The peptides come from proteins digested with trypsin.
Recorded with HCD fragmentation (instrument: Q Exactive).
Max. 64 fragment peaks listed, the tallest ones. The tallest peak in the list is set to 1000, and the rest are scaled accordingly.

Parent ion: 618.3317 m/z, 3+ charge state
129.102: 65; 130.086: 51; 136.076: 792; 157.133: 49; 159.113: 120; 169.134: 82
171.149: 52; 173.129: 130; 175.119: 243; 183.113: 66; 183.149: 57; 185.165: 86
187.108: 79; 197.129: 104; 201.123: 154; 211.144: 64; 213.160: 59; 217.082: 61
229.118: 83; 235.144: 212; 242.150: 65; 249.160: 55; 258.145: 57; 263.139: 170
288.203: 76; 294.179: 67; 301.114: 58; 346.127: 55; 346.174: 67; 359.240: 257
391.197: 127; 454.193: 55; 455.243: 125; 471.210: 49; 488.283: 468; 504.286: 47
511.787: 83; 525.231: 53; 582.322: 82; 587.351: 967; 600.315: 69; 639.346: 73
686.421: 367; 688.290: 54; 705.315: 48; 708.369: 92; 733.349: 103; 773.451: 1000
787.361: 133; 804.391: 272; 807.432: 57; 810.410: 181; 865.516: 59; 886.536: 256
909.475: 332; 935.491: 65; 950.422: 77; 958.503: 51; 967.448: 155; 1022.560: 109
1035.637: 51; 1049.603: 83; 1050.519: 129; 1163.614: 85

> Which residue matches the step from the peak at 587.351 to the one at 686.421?
The distance between the peaks is 99.070, which fits the residue mass of valine (V), 99.068.

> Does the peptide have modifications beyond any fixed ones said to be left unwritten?
No, there is none to report.

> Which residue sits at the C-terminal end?
Arginine (R)

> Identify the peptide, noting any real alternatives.
YVQLNDAYLSVVEALR (0.99)

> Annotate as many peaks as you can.
imm(Y) 136.076, int(SV-CO) 159.113, int(LS-CO) 173.129, y1+ 175.119, int(LS-H2O) 183.113, int(SV) 187.108, int(LS) 201.123, int(VE) 229.118, a2+ 235.144, int(QL) 242.150, b2+ 263.139, y2+ 288.203, y5++ 294.179, int(NDA) 301.114, y3+ 359.240, b3+ 391.197, y4+ 488.283, b4+ 504.286, y5+ 587.351, b5-H2O+ 600.315, y6+ 686.421, b6+ 733.349, y7+ 773.451, b7-NH3+ 787.361, b7+ 804.391, y8+ 886.536, b8-NH3+ 950.422, b8+ 967.448, y9+ 1049.603

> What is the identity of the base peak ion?
The ion at m/z 773.451 is y7+, corresponding to the last 7 residues (SVVEALR), charge 1+.